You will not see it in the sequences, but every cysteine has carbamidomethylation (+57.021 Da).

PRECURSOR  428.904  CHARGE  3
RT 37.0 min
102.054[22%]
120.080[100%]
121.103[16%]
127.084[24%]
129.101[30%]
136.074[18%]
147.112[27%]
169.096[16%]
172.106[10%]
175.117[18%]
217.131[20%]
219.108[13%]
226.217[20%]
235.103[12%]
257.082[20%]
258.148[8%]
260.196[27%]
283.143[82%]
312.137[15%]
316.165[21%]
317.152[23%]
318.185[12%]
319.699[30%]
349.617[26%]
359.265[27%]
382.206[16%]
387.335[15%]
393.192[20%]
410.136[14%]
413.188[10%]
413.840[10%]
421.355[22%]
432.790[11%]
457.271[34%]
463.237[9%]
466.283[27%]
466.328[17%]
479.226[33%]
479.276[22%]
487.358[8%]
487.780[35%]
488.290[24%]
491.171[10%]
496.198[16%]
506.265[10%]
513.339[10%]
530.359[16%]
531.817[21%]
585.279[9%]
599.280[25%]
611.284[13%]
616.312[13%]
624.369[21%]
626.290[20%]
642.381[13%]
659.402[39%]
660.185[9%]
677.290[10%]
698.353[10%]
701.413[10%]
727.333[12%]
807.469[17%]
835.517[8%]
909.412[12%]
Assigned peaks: 147.112: y1 +K, 260.196: y2 +L, 359.265: y3 +V, 530.359: y4 +K(+43.01), 659.402: y5 +E, 487.780: y8++ +PAF, 479.226: b4, 626.290: b5 +F, 129.101: y1-H2O, 513.339: y4-NH3, 642.381: y5-NH3, 479.276: y8-NH3++, 909.412: b7-NH3, 283.143: a2, 316.165: FPA internal, 102.054: imm(E), 120.080: imm(F), 136.074: imm(Y)
Shortlist:
* YFPAFEK(+43.01)VLK - 90%
PTMs: carbamylation on K7; Chemical formula: C64H93N13O15; Cleavages seen: 7 of 9; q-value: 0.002; Observed mass: 1283.690 Da

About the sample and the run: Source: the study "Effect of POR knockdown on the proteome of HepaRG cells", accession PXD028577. Taxon: Homo sapiens. Recorded for this sample: strain: HepaRG; material: differentiated HepaRG cells. Enzyme used for proteolysis: trypsin. Data acquired on 6550 iFunnel Q-TOF LC/MS.